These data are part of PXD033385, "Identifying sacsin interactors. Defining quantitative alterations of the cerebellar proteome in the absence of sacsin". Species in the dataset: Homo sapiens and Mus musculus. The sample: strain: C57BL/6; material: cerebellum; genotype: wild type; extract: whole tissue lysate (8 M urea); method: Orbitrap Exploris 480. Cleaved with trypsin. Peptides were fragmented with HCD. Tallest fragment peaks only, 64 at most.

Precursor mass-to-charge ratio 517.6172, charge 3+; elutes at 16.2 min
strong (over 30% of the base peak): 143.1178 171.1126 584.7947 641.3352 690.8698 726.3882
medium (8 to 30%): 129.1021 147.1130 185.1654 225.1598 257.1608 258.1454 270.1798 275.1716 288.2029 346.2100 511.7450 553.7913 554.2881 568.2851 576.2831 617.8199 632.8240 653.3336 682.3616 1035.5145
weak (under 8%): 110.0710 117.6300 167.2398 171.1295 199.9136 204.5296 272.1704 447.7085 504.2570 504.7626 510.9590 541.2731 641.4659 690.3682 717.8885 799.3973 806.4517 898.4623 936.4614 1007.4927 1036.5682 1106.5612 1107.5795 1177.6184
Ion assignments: 147.11 y1, 275.17 y2, 346.21 y3, 541.27 y9++, 584.79 y10++, 641.34 y11++, 690.87 y12++, 726.39 y13++, 171.11 b2, 270.18 b3, 129.10 y1-H2O, 257.16 y2-H2O, 258.15 y2-NH3, 936.46 y8-NH3, 576.28 y10-NH3++, 632.82 y11-NH3++, 682.36 y12-NH3++, 143.12 a2, 110.07 imm H
Candidate: VAVLSQNRAEHAQK, probability 99%
Formula: C65H111N23O21; Calculated mass: 1549.8325 Da; Bonds covered: 8 of 13; Precursor neutral mass: 1549.830 Da; Order not fixed by the main ion series: Q6-H11